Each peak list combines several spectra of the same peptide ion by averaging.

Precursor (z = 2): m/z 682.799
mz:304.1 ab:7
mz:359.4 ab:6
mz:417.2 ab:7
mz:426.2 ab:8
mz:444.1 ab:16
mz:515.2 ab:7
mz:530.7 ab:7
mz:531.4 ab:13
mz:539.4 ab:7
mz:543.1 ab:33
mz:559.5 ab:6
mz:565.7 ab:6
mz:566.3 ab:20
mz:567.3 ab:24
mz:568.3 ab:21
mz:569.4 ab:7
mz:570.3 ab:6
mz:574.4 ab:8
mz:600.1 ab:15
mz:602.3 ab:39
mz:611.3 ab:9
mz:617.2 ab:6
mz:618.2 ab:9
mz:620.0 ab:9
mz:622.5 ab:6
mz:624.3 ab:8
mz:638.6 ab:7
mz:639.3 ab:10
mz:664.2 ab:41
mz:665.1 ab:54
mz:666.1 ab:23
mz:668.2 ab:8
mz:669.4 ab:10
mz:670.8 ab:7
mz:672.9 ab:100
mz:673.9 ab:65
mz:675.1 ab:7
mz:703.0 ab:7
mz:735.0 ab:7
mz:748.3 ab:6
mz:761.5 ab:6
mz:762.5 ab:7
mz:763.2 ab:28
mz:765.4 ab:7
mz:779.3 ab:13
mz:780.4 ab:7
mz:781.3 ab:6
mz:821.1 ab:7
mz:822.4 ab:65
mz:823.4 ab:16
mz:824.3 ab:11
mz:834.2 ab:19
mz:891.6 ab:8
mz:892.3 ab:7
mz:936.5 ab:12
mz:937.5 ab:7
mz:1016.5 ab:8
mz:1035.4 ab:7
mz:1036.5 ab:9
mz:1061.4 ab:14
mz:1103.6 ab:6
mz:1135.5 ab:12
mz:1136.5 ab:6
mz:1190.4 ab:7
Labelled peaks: 304.1 (y2), 417.2 (y3), 531.4 (y4), 602.3 (y5), 765.4 (y6), 822.4 (y7), 1036.5 (y9), 444.1 (b4), 543.1 (b5), 600.1 (b6), 763.2 (b7), 834.2 (b8), 1061.4 (b10), 1190.4 (b11), 748.3 (y6-NH3), 515.2 (a5), 823.4 (y7 iso1)
Best match: Q[-17.0265]C[+57.0215]GDVGYANIER
Confidence: very strong
PTMs: cyclisation to pyroglutamate on Q1 and carbamidomethylation on C2
Backbone bonds with an ion: 9 of 11
Stretches of unproven order: Q1-G3

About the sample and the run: Species of origin: Plasmodium falciparum. The experiment used CID for fragmentation. The fragment scans are low resolution (about ±0.5 m/z).